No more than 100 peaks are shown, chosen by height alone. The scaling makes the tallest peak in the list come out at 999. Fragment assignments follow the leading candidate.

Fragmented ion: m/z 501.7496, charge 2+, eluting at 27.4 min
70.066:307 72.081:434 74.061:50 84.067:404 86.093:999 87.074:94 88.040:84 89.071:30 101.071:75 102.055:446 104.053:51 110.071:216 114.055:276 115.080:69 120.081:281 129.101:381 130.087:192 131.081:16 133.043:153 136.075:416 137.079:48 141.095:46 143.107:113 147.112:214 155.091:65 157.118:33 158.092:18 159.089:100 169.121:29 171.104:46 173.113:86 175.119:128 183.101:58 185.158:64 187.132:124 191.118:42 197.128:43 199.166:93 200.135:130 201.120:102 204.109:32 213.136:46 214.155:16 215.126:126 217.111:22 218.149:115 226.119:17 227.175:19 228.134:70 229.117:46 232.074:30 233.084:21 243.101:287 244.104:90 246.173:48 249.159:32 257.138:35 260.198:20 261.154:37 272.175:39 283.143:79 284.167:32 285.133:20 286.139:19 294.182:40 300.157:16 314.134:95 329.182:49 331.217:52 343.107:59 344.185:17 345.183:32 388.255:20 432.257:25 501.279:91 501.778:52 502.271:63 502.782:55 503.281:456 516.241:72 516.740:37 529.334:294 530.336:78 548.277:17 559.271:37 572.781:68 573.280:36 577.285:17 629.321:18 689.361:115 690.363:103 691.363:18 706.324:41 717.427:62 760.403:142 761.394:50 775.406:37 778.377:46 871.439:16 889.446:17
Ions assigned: 86.093 (imm. L/I); 102.055 (imm. E); 129.101 (y1-H2O); 70.066 (imm. P); 529.334 (y5); 243.101 (b2); 114.055 (b1); 147.112 (y1); 130.087 (y1-NH3); 133.043 (imm. C(cam)); 760.403 (y7); 689.361 (y6); 218.149 (y2); 690.363 (y6 13C); 201.120 (y2-NH3); 314.134 (b3); 244.104 (b2 13C); 530.336 (y5 13C); 74.061 (imm. T); 345.183 (y6^2); 691.363 (y6 13C2); 889.446 (y8); 871.439 (y8-H2O)
Rank 1: [Acetyl]-AEAC[Carbamidomethyl]PTIAK
Confidence: high, 99%
Modifications: acetylation on the N-terminus and carbamidomethylation on C4
Elemental formula: C42H71N11O15S
Bond coverage: 6 of 8
Neutral mass: 1001.485 Da

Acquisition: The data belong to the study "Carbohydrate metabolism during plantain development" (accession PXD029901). Material from Musa AAB Group was analysed. Recorded for this sample: material: fruit pulp; extract: phenol extraction, ammonium acetate precipitation, tryptic digest. The digesting enzyme was trypsin. Spectra from Q Exactive.